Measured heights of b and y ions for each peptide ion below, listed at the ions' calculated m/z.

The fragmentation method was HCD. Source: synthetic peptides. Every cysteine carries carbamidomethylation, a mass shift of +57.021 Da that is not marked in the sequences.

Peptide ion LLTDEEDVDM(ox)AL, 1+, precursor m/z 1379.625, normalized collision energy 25
227.175 <0.030> [b2]
350.174 <0.070> [y3]
443.250 <0.050> [b4]
465.201 <0.110> [y4]
564.270 <0.090> [y5]
572.293 <0.150> [b5]
679.297 <0.180> [y6]
701.335 <0.260> [b6]
808.339 <0.180> [y7]
816.362 <0.800> [b7]
915.431 <1.000> [b8]
937.382 <0.090> [y8]
1030.458 <0.850> [b9]
1052.409 <0.080> [y9]
1153.457 <0.180> [y10]
1177.493 <0.620> [b10]
1248.530 <0.800> [b11]

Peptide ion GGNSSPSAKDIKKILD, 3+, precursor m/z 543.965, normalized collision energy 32
115.050 <0.150> [b2]
134.045 <0.100> [y1]
229.093 <0.100> [b3]
247.129 <0.110> [y2]
308.705 <0.010> [y5++]
316.125 <0.060> [b4]
360.213 <0.020> [y3]
365.247 <0.240> [y6++]
403.157 <0.020> [b5]
422.761 <0.020> [y7++]
486.808 <0.020> [y8++]
488.308 <0.050> [y4]
522.327 <0.040> [y9++]
565.843 <0.100> [y10++]
614.369 <1.000> [y11++]
616.403 <0.080> [y5]
657.885 <0.400> [y12++]
692.383 <0.070> [b14++]
701.401 <0.420> [y13++]
729.487 <0.030> [y6]
758.422 <0.100> [y14++]
844.514 <0.060> [y7]
901.401 <0.050> [b10]
972.609 <0.020> [y8]
1043.646 <0.020> [y9]

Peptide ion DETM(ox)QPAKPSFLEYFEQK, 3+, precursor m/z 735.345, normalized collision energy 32
147.113 <0.310> [y1]
245.077 <0.790> [b2]
275.171 <0.420> [y2]
346.124 <0.310> [b3]
357.676 <0.030> [y5++]
404.214 <0.220> [y3]
493.160 <0.190> [b4]
551.282 <0.470> [y4]
621.218 <0.150> [b5]
624.782 <0.020> [b11++]
644.316 <0.240> [y10++]
708.364 <0.280> [y11++]
714.346 <0.690> [y5]
718.271 <0.030> [b6]
743.882 <0.030> [y12++]
789.308 <0.080> [b7]
792.409 <0.530> [y13++]
843.388 <0.630> [y6]
856.438 <0.060> [y14++]
917.403 <0.030> [b8]
929.956 <0.110> [y15++]
956.472 <0.370> [y7]
980.480 <0.130> [y16++]
1014.456 <0.060> [b9]
1101.488 <0.030> [b10]
1103.541 <0.160> [y8]
1190.573 <0.170> [y9]
1248.557 <0.050> [b11]
1287.626 <1.000> [y10]
1415.721 <0.050> [y11]
1486.758 <0.030> [y12]
1490.683 <0.030> [b13]
1583.810 <0.060> [y13]

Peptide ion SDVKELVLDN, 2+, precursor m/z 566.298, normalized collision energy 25
133.061 <0.710> [y1]
203.066 <0.110> [b2]
248.088 <0.790> [y2]
302.135 <0.040> [b3]
361.172 <0.380> [y3]
386.216 <0.030> [b7++]
430.230 <0.030> [b4]
442.758 <0.040> [b8++]
460.240 <0.120> [y4]
465.269 <0.010> [y8++]
500.271 <0.070> [b9++]
559.272 <0.100> [b5]
672.356 <0.380> [b6]
771.425 <1.000> [b7]
830.462 <0.130> [y7]
884.509 <0.680> [b8]
929.530 <0.100> [y8]
999.536 <0.620> [b9]

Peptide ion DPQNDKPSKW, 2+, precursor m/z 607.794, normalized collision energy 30
205.097 <0.100> [y1]
213.087 <0.070> [b2]
333.192 <0.050> [y2]
341.146 <0.050> [b3]
420.224 <0.020> [y3]
455.188 <0.060> [b4]
501.754 <0.070> [y8++]
505.749 <0.130> [b9++]
517.277 <0.160> [y4]
550.280 <1.000> [y9++]
570.215 <0.060> [b5]
645.372 <0.060> [y5]
698.310 <0.030> [b6]
760.399 <0.030> [y6]
874.442 <0.090> [y7]
882.395 <0.020> [b8]
1002.500 <0.030> [y8]
1010.490 <0.030> [b9]